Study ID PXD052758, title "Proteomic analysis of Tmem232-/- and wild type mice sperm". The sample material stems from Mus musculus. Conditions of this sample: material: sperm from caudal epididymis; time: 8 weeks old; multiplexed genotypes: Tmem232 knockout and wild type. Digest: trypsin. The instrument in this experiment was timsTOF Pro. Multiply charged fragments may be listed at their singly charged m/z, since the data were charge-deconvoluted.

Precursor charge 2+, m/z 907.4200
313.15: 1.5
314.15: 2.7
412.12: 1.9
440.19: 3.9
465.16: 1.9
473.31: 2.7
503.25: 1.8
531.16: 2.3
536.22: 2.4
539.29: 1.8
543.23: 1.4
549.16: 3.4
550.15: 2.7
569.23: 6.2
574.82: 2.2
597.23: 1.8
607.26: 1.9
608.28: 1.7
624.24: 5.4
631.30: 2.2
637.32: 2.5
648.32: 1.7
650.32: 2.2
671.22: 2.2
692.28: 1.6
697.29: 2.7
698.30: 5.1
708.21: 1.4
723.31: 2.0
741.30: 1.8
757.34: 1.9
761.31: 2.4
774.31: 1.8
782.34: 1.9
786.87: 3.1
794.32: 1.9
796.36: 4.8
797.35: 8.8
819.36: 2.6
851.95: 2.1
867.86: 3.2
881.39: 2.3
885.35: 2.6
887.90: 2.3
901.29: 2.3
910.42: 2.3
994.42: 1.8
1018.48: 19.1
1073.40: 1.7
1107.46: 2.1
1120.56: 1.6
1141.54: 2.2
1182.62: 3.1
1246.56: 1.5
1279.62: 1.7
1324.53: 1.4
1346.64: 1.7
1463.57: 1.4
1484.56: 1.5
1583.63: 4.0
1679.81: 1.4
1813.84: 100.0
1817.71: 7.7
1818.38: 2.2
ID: HSQSEQVPLC[Carbamidomethyl]PTGMSR, 90%
PTMs: carbamidomethylation on C10
Precursor error: +0.4 ppm
Matched intensity: 53%
Backbone bonds with an ion: 5 of 15
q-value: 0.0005
From protein: Type IV collagen alpha 6 chain (Col4a6, Q9ESQ1)
Organism: Mus musculus
Observed mass: 1812.825 Da
Stretches of unproven order: H1-S4, P8-C10, P11-R16
Fragment assignments: y6+ 648.32 | y9+ +PLC[Carbamidomethyl] 1018.48 | b4+ 440.19 | b5+ +E 569.23 | b6+ +Q 697.29 | b7+ +V 796.36 | y6-NH3+ 631.30 | y14-NH3++ 786.87 | b11-NH3+ 1246.56 | b12-H2O+ 1346.64 | parent+ 1813.84